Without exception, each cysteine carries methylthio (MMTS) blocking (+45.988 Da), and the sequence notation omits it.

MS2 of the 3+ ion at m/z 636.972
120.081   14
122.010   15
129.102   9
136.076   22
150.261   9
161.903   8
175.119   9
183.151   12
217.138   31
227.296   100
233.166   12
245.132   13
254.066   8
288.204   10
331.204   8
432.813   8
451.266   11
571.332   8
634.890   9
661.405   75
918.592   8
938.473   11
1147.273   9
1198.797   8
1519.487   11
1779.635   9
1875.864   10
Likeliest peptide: MLYFLDTSCQPIYIR
Probability: 90%
Mods: only the fixed ones; Elemental formula: C87H133N19O23S3; Calculated monoisotopic mass: 1907.8984 Da; Backbone bonds with an ion: 5 of 14; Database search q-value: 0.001; Stretches of unproven order: M1-L2, Y3-Q10, P11-I12
Marked peaks: 120.081 -> imm(F); 136.076 -> imm(Y); 175.119 -> y1; 217.138 -> a2; 245.132 -> b2; 288.204 -> y2; 331.204 -> y5++; 451.266 -> y3; 661.405 -> y5

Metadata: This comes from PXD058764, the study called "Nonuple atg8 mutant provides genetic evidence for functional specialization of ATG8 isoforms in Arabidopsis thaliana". The biological material was derived from Arabidopsis thaliana. Sample conditions: strain: Col-0; material: seedlings, 7-day-old; extract: streptavidin pull-down of biotinylated proteins, on-bead trypsin digest. Enzyme used for proteolysis: trypsin. Spectra from Orbitrap Exploris 480, fragmentation method HCD.